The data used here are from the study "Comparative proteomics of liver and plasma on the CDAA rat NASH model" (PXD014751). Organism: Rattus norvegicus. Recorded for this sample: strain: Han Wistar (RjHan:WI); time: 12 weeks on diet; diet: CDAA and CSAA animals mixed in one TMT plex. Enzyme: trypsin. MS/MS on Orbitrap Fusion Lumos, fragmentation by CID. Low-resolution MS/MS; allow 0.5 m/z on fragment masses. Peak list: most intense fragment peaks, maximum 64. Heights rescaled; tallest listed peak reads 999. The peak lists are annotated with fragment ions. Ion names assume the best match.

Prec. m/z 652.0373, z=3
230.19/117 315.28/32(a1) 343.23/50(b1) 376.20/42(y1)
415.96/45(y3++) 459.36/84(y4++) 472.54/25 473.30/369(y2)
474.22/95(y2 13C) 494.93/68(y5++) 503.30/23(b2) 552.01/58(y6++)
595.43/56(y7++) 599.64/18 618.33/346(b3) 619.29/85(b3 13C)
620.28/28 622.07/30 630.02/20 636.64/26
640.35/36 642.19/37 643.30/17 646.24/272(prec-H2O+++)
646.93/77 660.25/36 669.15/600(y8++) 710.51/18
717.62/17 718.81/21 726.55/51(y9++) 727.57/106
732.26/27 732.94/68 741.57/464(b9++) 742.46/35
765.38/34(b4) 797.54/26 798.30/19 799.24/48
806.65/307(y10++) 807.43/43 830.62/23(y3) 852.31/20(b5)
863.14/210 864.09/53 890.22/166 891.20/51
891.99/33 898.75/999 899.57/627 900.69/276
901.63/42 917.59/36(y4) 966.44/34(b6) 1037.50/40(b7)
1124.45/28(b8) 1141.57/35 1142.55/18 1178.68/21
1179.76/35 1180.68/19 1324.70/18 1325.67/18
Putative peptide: [+229.1629]-IC[+57.0215]DFSNASK[+229.1629]PK[+229.1629] (confidence 0.99)
Modifications: a TMT 6/10/11-plex tag on the N-terminus, carbamidomethylation on C2, a TMT 6/10/11-plex tag on K9 and a TMT 6/10/11-plex tag on K11
Chemical formula: C78[13C]12H147N18[15N]3O24S
Calculated mass: 1953.0962 Da
Precursor error: -3.1 ppm
Share of listed intensity explained: 48%
Bond coverage: 10 of 10
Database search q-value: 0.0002
Order not fixed by the main ion series: none